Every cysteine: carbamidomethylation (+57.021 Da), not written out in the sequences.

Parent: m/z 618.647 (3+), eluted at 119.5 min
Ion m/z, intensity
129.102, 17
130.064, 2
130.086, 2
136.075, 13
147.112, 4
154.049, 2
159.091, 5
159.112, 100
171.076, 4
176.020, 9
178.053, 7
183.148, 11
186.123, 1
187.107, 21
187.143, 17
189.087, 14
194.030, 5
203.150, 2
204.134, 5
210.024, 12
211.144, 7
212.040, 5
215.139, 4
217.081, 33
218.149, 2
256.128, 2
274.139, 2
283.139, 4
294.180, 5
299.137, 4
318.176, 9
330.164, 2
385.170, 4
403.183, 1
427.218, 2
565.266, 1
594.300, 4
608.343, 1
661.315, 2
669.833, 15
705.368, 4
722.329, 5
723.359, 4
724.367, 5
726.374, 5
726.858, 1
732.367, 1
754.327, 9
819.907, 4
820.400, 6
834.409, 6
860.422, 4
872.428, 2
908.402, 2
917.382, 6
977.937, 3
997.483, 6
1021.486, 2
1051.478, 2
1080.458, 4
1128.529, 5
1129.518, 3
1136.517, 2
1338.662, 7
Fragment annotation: 159.112 a2; 217.081 internal-SE; 187.107 b2; 129.102 y1-H2O; 669.833 y11(2+); 189.087 internal-SE-CO; 183.148 internal-LP-CO; 318.176 y3; 211.144 internal-LP; 1338.662 y11; 834.409 y14(2+); 997.483 y8; 722.329 internal-PIMHQD; 1128.529 y9; 159.091 imm(W); 726.374 y12(2+); 204.134 y2; 147.112 y1; 385.170 b4-H2O; 860.422 y7; 274.139 b3; 256.128 b3-H2O; 130.086 y1-NH3; 427.218 internal-SELP; 661.315 y11-NH3(2+); 330.164 internal-SEL; 186.123 y2-H2O; 403.183 b4; 732.367 y6
Sequences that fit:
#1 SVSELPIMHQDWLNGK, almost certain, 99%
Modifications: none | Formula: C82H128N22O25S | Share of listed intensity explained: 65% | Bonds covered: 11 of 15 | Observed mass: 1852.919 Da | Order taken from the database: S1-V2, P6-I7, D11-L13

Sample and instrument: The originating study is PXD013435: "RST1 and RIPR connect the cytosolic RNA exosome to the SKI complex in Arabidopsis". The material is from Arabidopsis thaliana. Enzyme used for proteolysis: trypsin. Mass spectrometer: Q Exactive.